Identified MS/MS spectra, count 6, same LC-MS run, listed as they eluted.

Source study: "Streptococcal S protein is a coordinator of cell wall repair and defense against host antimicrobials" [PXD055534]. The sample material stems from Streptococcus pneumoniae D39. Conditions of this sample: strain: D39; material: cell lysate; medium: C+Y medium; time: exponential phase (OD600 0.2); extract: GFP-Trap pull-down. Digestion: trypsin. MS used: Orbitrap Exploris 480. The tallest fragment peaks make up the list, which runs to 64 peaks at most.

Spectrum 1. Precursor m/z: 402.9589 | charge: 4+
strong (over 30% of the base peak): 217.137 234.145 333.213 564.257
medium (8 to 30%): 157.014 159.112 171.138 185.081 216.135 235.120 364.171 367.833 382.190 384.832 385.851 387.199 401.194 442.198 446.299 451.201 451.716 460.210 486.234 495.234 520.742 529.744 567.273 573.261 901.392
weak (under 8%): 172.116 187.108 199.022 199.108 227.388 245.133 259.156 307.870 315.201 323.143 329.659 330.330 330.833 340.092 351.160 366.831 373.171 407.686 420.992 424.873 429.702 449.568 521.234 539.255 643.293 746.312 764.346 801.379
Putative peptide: MIHNAPHTSSSIVSK (confidence 99%)
PTMs: none
Theoretical neutral mass: 1607.8090 Da
Precursor neutral mass: 1607.806 Da
Residues whose order the peaks leave open: M1-I2, N4-A5, P6-H7, S14-K15
Fragment matches: 159.112 = int(VS-CO) | 187.108 = int(VS) | 216.135 = y2-H2O | 217.137 = a2 | 234.145 = y2 | 235.120 = int(PH) | 245.133 = b2 | 315.201 = y3-H2O | 333.213 = y3 | 382.190 = b3 | 401.194 = b7++ | 446.299 = y4 | 451.716 = b8++ | 486.234 = b9-H2O++ | 495.234 = b9++ | 529.744 = b10-H2O++ | 567.273 = b5 | 573.261 = b11-H2O++ | 801.379 = b7

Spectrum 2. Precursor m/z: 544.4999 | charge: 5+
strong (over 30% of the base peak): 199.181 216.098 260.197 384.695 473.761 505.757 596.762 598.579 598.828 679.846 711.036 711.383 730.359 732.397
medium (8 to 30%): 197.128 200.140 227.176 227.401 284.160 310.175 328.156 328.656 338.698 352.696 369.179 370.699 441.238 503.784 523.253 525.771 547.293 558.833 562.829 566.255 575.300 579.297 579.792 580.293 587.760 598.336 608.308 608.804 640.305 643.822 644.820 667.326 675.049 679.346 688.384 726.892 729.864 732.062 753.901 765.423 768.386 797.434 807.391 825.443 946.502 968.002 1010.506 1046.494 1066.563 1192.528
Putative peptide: TNIPVGDLKEKEQSQLIHLAEDLK (confidence 90%)
PTMs: none
Theoretical neutral mass: 2717.4600 Da
Precursor neutral mass: 2717.463 Da
Residues whose order the peaks leave open: T1-N2, P4-V5, G6-K11, E12-Q13, S14-I17, A20-D22, L23-K24
Fragment matches: 216.098 = b2 | 260.197 = y2 | 369.179 = int(PVGD) | 525.771 = b10-NH3++ | 575.300 = y5 | 598.336 = b11++ | 679.346 = b7-H2O | 688.384 = y6 | 726.892 = b13++ | 732.062 = y19+++ | 732.397 = y19+++ isotope | 753.901 = y13-NH3++ | 797.434 = y21+++ | 825.443 = y7 | 946.502 = y16-NH3++

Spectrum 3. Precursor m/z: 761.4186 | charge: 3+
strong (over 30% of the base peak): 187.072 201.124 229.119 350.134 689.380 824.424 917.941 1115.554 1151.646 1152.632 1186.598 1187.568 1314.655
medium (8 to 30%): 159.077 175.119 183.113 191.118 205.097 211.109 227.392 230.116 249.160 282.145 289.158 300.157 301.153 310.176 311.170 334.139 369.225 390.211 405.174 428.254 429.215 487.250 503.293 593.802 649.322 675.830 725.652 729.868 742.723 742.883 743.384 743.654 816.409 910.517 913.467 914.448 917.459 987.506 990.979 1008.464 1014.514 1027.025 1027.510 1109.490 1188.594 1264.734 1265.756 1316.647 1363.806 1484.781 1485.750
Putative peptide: GEYLGATVQVIPHITDALKEK (confidence 90%)
PTMs: none
Theoretical neutral mass: 2281.2318 Da
Precursor neutral mass: 2281.234 Da
Residues whose order the peaks leave open: G1-E2, G5-Q9, P12-K21
Fragment matches: 159.077 = a2 | 187.072 = b2 | 350.134 = b3 | 910.517 = y17++ | 1151.646 = y10 | 1264.734 = y11 | 1363.806 = y12

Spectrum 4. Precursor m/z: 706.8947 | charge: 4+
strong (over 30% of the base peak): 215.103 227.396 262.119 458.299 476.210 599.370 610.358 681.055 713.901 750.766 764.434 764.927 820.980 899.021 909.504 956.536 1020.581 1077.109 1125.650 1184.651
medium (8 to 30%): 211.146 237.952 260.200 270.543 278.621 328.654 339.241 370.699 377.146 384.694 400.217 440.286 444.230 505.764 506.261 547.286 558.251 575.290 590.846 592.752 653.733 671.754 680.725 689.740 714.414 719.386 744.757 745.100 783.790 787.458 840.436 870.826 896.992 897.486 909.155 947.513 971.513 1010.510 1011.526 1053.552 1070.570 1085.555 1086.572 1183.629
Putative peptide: VDFNVPLKDGVITNDNRITAALPTIK (confidence 99%)
PTMs: none
Theoretical neutral mass: 2823.5494 Da
Precursor neutral mass: 2823.550 Da
Residues whose order the peaks leave open: F3-N4, N14-D15, N16-L22, P23-T24, I25-K26
Fragment matches: 211.146 = int(PL) | 215.103 = b2 | 260.200 = y2 | 262.119 = int(FN) | 339.241 = int(PLK) | 377.146 = int(DFN) | 440.286 = y4-H2O | 458.299 = y4 | 476.210 = b4 | 505.764 = b9-H2O++ | 506.261 = b9-NH3++ | 547.286 = a5 | 558.251 = b5-NH3 | 575.290 = b5 | 590.846 = y11-NH3++ | 599.370 = y11++ | 610.358 = int(PLKDGV) | 680.725 = y19+++ | 681.055 = y19+++ isotope | 713.901 = y13++ | 750.766 = y21+++ | 764.434 = y14++ | 783.790 = y22+++ | 820.980 = y15++ | 870.826 = y24+++ | 899.021 = y17++ | 909.155 = y25+++ | 947.513 = y18-H2O++ | 956.536 = y18++ | 1011.526 = b9-NH3 | 1020.581 = y19++ | 1077.109 = y20++ | 1085.555 = b10 | 1125.650 = y21++ | 1184.651 = b11

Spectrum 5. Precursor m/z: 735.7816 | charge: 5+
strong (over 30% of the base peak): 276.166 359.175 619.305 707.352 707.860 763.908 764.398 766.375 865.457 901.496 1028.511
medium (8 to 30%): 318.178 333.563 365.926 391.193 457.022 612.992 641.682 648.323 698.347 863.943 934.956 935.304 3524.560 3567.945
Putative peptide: MNLYDVIKKPVITESSMAQLEAGKYVFEVDTR (confidence 90%)
PTMs: none
Theoretical neutral mass: 3673.8736 Da
Precursor neutral mass: 3673.872 Da
Residues whose order the peaks leave open: M1-L3, Y4-Q19, E21-K24, E28-V29, T31-R32
Fragment matches: 276.166 = y2 | 359.175 = b3 | 391.193 = y3 | 619.305 = y5 | 698.347 = y12-H2O++ | 707.352 = y12++ | 707.860 = y12++ isotope | 763.908 = y13++ | 766.375 = y6 | 865.457 = y7 | 1028.511 = y8

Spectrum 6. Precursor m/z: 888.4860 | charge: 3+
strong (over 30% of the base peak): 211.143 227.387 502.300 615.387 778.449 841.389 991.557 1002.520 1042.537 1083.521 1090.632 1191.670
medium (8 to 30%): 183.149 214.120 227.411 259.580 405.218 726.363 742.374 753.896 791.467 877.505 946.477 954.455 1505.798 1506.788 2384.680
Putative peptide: VAFSLENQLGITAQTVNVYIQNIK (confidence 90%)
PTMs: none
Theoretical neutral mass: 2662.4330 Da
Precursor neutral mass: 2662.436 Da
Residues whose order the peaks leave open: V1-S4, L5-L9, G10-Q14, Q21-K24
Fragment matches: 214.120 = int(VN) | 405.218 = b4 | 502.300 = y4 | 615.387 = y5 | 778.449 = y6 | 877.505 = y7 | 991.557 = y8 | 1002.520 = b9 | 1042.537 = b10-NH3 | 1090.632 = y9 | 1191.670 = y10